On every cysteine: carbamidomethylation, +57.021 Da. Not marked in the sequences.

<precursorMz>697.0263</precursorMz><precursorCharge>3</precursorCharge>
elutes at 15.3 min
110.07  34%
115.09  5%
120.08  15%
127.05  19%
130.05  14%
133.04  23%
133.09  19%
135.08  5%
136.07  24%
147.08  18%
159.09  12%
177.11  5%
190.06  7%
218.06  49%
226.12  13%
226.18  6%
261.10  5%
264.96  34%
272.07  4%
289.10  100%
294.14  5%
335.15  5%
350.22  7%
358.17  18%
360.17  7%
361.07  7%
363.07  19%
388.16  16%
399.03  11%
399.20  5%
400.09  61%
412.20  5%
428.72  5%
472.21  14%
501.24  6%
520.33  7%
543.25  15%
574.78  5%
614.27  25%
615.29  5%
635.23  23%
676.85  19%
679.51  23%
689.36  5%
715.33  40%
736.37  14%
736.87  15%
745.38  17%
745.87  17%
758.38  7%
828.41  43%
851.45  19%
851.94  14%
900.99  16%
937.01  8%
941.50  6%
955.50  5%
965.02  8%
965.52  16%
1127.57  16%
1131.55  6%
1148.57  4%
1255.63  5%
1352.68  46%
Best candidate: CGAVLVHPQWLLTAAHCR
Reliability: very high, 99%
Formula: C92H145N29O23S2 | Theoretical neutral mass: 2088.0510 Da | Matched intensity: 64% | Bonds covered: 16 of 17 | Species: Homo sapiens | Precursor neutral mass: 2088.057 Da | Stretches of unproven order: C17-R18
Peak identities:
mz,ion
110.07,imm(H)
133.04,a_1+
159.09,imm(W)
190.06,a_2+
218.06,b_2+
226.12,int PQ
261.10,a_3+
289.10,b_3+
335.15,y_2+
350.22,int LVH
358.17,y_6++
360.17,a_4+
388.16,b_4+
412.20,int PQW
472.21,y_3+
501.24,b_5+
543.25,y_4+
574.78,b_10++
614.27,y_5+
676.85,y_11++
715.33,y_6+
736.37,y_12-H2O++
736.87,y_12-NH3++
745.38,y_12++
745.87,y_12++ 13C
828.41,y_7+
851.45,y_14++
900.99,y_15++
941.50,y_8+
965.02,y_17++
965.52,y_17++ 13C
1127.57,y_9+
1131.55,b_10-NH3+
1148.57,b_10+
1255.63,y_10+
1352.68,y_11+

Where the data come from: The biological material was derived from Homo sapiens. Fragmentation was carried out by HCD.